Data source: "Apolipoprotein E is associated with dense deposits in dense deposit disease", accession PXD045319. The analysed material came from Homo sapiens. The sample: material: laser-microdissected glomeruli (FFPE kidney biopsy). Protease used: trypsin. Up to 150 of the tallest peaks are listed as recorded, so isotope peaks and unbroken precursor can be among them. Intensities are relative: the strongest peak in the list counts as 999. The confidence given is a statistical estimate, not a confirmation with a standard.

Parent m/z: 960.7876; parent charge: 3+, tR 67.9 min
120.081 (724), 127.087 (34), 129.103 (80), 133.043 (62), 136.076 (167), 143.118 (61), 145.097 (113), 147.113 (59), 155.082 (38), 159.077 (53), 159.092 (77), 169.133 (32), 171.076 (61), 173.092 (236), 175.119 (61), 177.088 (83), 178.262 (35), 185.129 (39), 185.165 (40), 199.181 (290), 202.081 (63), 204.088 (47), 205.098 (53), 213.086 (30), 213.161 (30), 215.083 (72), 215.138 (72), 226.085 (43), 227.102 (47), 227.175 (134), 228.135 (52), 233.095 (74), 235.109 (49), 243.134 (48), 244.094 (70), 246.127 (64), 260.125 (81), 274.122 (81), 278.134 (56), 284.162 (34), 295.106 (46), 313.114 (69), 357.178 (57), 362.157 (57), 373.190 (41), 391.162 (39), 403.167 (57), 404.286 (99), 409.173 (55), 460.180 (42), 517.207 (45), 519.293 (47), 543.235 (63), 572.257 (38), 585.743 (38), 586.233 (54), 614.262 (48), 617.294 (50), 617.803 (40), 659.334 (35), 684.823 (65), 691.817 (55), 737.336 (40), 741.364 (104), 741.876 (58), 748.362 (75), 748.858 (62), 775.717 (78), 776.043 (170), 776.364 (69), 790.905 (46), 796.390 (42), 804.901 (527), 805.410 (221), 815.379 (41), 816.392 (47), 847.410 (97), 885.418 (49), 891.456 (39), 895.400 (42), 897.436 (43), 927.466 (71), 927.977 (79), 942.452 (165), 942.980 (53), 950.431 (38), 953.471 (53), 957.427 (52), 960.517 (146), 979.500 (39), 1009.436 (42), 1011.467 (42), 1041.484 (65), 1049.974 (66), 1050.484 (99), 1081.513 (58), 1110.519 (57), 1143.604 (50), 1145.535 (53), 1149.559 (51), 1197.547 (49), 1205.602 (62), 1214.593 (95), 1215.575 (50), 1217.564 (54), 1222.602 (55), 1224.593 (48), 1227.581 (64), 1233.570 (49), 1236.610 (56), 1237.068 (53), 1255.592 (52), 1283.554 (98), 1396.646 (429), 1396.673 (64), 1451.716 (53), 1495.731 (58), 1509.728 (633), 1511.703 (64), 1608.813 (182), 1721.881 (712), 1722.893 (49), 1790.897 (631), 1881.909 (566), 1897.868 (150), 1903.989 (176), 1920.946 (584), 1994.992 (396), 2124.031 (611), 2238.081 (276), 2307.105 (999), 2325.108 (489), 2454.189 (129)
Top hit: LLGQSAASC(+57.02)HHAYIVLC(+57.02)IENSFMTAS
Probability: 0.99
Molecular formula: C124H194N34O39S3 | Mass error: +0.2 ppm | Share of listed intensity explained: 60% | Bonds covered: 14 of 25 | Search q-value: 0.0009 | Protein's organism: Homo sapiens | Precursor neutral mass: 2879.341 Da | Cleavage: one end was not made by the enzyme
Identified fragments: 120.081: imm. F; 133.043: imm. C(cam); 136.076: imm. Y; 145.097: TA-CO internal; 155.082: TA-H2O internal; 159.077: y2-H2O; 173.092: TA internal; 177.088: y2; 185.165: IV-CO internal; 199.181: a2; 202.081: NS internal; 213.161: IV internal; 215.083: MT-H2O internal; 215.138: IE-CO internal; 227.175: b2; 233.095: MT internal; 235.109: AY internal; 243.134: IE internal; 244.094: EN internal; 246.127: LC(+57.02)-CO internal; 260.125: y3-H2O; 274.122: LC(+57.02) internal; 278.134: y3; 357.178: IEN internal; 373.190: VLC(+57.02) internal; 391.162: y4-H2O; 403.167: C(+57.02)IE internal; 409.173: y4; 517.207: C(+57.02)IEN internal; 617.294: b12^2; 796.390: b15-NH3^2; 804.901: b15^2; 805.410: b15^2 isotope; 1215.575: b12-H2O; 1227.581: b22-H2O^2; 1233.570: b12; 1396.646: b13; 1509.728: b14; 1608.813: b15; 1721.881: b16; 1722.893: b16 isotope; 1881.909: b17; 1994.992: b18; 2124.031: b19; 2238.081: b20; 2307.105: b21-H2O; 2325.108: b21; 2454.189: b22-H2O